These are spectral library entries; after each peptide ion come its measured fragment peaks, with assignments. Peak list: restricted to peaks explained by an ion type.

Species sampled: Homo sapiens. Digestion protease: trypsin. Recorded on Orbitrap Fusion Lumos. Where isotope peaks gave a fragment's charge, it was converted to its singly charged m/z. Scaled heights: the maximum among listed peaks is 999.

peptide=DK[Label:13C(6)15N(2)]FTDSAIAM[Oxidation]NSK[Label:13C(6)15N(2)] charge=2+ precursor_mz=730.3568
[137.116] 557 = y1-18
[234.133] 295 = b2-18
[252.143] 423 = b2
[574.274] 322 = y5
[615.290] 243 = b5
[687.361] 359 = y6
[698.359] 448 = prec-64^2
[702.327] 888 = b6
[721.847] 341 = prec-17^2
[758.390] 137 = y7
[827.424] 454 = y8-18
[845.429] 433 = y8
[960.461] 392 = y9
[997.508] 160 = y10-64
[1061.504] 999 = y10
[1144.572] 216 = y11-64
[1208.570] 778 = y11
Confidence: almost certain, 99%

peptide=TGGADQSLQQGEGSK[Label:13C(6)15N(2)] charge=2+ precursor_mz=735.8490
[137.116] 35 = y1-18
[155.127] 82 = y1
[159.076] 85 = b2
[198.088] 56 = b3-18
[216.098] 305 = b3
[244.093] 63 = int(DQ)
[259.140] 67 = a4
[287.135] 133 = b4
[299.181] 253 = y3
[301.115] 88 = int(GGAD)
[331.126] 57 = int(DQS)
[384.153] 86 = b5-18
[402.163] 166 = b5
[485.245] 263 = y5
[512.210] 55 = b6-18
[530.223] 87 = b6
[584.273] 35 = y11-17^2
[596.278] 72 = y6-17
[599.244] 40 = b7-18
[613.305] 298 = y6
[712.325] 41 = b8-18
[724.338] 87 = y7-17
[741.362] 412 = y7
[840.385] 55 = b9-18
[854.447] 437 = y8
[924.458] 65 = y9-17
[941.479] 797 = y9
[1052.511] 202 = y10-17
[1069.537] 245 = y10
[1184.566] 500 = y11
[1255.605] 56 = y12
[1312.629] 71 = y13
[1470.694] 999 = prec
Confidence: almost certain, 99%

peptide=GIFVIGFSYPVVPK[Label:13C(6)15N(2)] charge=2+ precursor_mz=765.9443
[120.081] 228 = imm F
[143.118] 65 = a2
[252.180] 362 = y2
[318.181] 431 = b3
[389.255] 93 = a4
[417.251] 457 = b4
[547.369] 100 = y5
[944.534] 258 = y8
[1001.556] 999 = y9
[1114.639] 609 = y10
Confidence: almost certain, 99%